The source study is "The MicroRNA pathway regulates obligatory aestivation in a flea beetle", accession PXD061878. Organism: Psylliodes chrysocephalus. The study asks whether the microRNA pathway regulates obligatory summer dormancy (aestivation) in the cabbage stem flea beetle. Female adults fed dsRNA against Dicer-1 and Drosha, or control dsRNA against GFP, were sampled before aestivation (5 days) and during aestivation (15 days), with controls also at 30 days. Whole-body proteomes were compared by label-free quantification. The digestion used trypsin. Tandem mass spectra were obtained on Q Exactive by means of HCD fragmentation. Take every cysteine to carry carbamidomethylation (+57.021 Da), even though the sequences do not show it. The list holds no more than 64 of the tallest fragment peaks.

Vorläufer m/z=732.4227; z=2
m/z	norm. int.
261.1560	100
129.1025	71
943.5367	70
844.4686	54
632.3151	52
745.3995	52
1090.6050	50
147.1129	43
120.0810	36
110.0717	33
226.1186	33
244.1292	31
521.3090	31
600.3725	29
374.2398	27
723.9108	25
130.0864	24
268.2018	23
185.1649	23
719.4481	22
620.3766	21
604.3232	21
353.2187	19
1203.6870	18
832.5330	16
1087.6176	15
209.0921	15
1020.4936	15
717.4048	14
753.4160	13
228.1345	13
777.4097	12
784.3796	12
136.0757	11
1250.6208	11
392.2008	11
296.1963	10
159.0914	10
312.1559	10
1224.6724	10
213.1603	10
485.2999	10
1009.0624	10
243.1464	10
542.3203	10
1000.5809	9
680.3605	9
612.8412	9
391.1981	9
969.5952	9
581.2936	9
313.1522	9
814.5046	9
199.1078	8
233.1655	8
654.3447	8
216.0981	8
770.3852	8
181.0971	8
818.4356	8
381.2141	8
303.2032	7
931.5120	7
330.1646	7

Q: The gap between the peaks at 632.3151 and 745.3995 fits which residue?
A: Subtraction gives 113.0844, which matches the residue mass of leucine or isoleucine (L/I) (113.0841).

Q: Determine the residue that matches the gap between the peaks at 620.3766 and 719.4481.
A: Gap: 99.0715 | Match: valine (V) | Residue mass: 99.0684

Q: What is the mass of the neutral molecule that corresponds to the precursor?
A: By the relation M = (m/z − 1.00728) × 2, M is 1462.831 Da.

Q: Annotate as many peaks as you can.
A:
261.16	y2+
129.10	y1-H2O+
943.54	b9+
844.47	b8+
632.32	b6+
745.40	b7+
1090.61	b10+
147.11	y1+
120.08	imm F
110.07	imm H
244.13	y2-NH3+
521.31	y4+
374.24	y3+
723.91	p-NH3++
130.09	y1-NH3+
185.16	int IV-CO
719.45	y6+
620.38	y5+
604.32	a6+
353.22	a4+
1203.69	b11+
832.53	y7+
717.40	a7+
228.13	int IN
213.16	int IV
485.30	y8++
243.15	y2-H2O+
542.32	y9++
969.60	y8+
381.21	b4+

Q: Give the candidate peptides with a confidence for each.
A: [Gln->pyro-Glu]-QIGVNHIVVFINK
Reliability: very strong, 99%

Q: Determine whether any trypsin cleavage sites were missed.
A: Zero missed sites.

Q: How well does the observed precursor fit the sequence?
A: The m/z calculates to 732.4221, so the error is +0.8 ppm.

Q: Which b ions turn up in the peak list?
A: b4, b6, b7, b8, b9, b10 and b11.

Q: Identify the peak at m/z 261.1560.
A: m/z 261.1560, ion y2+, the last 2 residues (NK), charge 1+.